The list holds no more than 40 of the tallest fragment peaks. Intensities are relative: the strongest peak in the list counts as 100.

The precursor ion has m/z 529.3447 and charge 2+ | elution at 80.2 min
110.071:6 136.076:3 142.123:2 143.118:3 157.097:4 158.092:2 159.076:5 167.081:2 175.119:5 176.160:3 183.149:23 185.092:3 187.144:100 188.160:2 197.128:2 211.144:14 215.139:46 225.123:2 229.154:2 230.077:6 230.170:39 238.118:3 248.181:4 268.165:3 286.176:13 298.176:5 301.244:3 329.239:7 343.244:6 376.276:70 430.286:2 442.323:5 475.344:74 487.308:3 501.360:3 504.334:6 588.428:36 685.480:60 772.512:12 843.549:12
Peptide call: TLASPLVK[TMT6plex] - 99%
Error: +0.2 ppm; Explained intensity: 88%; Cleavages seen: 6 of 7
Fragment ions: y1 = 376.276 | y2 = 475.344 | y3 = 588.428 | y4 = 685.480 | y4++ = 343.244 | y5 = 772.512 | y6 = 843.549 | b2 = 215.139 | b3 = 286.176 | b2-H2O = 197.128 | b3-H2O = 268.165 | a2 = 187.144 | internal SP-CO = 157.097 | internal AS = 159.076 | internal SP-H2O = 167.081 | internal PL-CO = 183.149 | internal SP = 185.092 | internal PL = 211.144 | internal SPL = 298.176 | intact tag = 230.170

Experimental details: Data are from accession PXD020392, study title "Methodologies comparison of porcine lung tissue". The sample comes from Sus scrofa domesticus. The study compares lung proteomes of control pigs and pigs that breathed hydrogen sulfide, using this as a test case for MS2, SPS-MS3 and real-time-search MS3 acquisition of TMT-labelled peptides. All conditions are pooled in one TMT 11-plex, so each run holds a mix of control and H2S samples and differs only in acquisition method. The sample: material: lung tissue; tmt mix: control and hydrogen sulfide inhalation lung samples; fraction: fraction 4. Proteins were subjected to digestion with trypsin. The instrument in this experiment was Orbitrap Fusion Lumos; ions were fragmented by HCD.